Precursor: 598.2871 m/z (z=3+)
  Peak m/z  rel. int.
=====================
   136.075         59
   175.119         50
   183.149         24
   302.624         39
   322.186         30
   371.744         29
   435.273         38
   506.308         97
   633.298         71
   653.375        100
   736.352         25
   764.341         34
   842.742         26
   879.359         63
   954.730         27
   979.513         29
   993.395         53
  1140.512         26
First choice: RFEAEMDNFFALFR - 99%
Modified residues: none | Elemental formula: C83H117N21O22S | Calculated mass: 1791.8403 Da | Mass error: -0.4 ppm | Share of listed intensity explained: 65% | Cleavages seen: 9 of 13 | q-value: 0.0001 | Observed mass: 1791.839 Da | Order taken from the database: R1-E5
Peak assignments:
175.119	y1
322.186	y2
435.273	y3
506.308	y4
653.375	y5
633.298	b5
764.341	b6
879.359	b7
993.395	b8

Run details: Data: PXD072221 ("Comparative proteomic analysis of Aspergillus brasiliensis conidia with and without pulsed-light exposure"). The sample was prepared from Aspergillus brasiliensis CBS 101740. Experimental condition: strain: CBS 101740; material: conidia; treatment: untreated control; dose: 0 J/cm2. Protease for the digest: trypsin. Source instrument: Q Exactive HF.